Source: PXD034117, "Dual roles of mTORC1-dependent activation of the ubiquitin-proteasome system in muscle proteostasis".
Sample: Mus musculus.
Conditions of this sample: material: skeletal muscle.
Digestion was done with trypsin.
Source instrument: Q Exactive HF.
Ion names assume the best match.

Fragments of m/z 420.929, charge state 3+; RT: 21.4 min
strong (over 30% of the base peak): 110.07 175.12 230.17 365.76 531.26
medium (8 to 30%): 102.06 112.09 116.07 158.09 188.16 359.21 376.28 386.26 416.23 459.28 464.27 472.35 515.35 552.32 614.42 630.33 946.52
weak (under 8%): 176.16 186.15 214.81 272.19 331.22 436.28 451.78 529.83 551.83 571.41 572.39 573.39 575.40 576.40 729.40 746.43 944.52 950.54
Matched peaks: 175.12 (y1 +R) | 365.76 (y4^2 +VVK(tmt)) | 451.78 (y6^2 +GD) | 359.21 (b1 +(tmt)-E) | 416.23 (b2 +G) | 531.26 (b3 +D) | 630.33 (b4 +V) | 729.40 (b5 +V) | 158.09 (y1-17) | 515.35 (y2-17) | 614.42 (y3-17) | 331.22 (a1) | 102.06 (E immonium) | 112.09 (R-17 immonium) | 230.17 (intact tag)
Assignment: (tmt)-EGDVVK(tmt)R
Certainty: almost certain
Modifications: a TMT 6/10/11-plex tag on the N-terminus and a TMT 6/10/11-plex tag on K6
Elemental formula: C49[13C]8H99N13[15N]2O16
Theoretical neutral mass: 1259.7603 Da
Share of listed intensity explained: 64%
Bonds covered: 6 of 6
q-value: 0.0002
Source protein: ATP synthase F(1) complex subunit alpha, mitochondrial (Atp5f1a, Q03265)
Taxon: Mus musculus
Residues the ladder does not order: none